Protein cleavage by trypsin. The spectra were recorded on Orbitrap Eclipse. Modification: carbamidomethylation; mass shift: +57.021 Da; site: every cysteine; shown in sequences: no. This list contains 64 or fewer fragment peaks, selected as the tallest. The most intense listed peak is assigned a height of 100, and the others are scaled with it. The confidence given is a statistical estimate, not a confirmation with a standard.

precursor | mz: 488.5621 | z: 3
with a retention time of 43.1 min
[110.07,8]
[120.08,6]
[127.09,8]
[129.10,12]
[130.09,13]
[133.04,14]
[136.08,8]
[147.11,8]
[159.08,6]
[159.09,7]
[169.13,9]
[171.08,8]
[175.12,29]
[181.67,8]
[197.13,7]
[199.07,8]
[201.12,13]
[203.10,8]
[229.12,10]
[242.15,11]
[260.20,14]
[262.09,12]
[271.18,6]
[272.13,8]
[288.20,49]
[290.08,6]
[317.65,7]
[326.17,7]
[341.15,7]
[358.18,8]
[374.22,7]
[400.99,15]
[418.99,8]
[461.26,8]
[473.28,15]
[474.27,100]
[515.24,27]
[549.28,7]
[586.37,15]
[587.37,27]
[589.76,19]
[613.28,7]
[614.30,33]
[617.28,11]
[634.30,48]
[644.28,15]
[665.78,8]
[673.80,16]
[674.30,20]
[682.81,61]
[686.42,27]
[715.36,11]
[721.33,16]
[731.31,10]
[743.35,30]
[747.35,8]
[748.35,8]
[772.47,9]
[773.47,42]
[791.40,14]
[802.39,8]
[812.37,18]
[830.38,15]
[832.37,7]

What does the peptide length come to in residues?
Number of residues: 12.

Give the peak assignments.
175.12 [y1], 288.20 [y2], 474.27 [y4], 634.30 [y5], 317.65 [y5^2+], 721.33 [y6], 589.76 [y10^2+], 682.81 [y11^2+], 614.30 [b5], 743.35 [b6], 830.38 [b7], 271.18 [y2-17], 617.28 [y5-17], 832.37 [y7-18], 673.80 [y11-18^2+], 812.37 [b7-18], 802.39 [a7], 515.24 [internal WRGD], 133.04 [C(cam) immonium], 159.09 [W immonium], 674.30 [y11-18^2+ isotope]

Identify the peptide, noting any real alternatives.
VWRGDESCGELR
Chance of being right: 0.99
Alternatives: -
Apparently also in the isolation window: TTSVIVAGAR (2+, m/z 487.79): 203.10 [b2], 374.22 [y4], 473.28 [y5], 586.37 [y6], 772.47 [y8]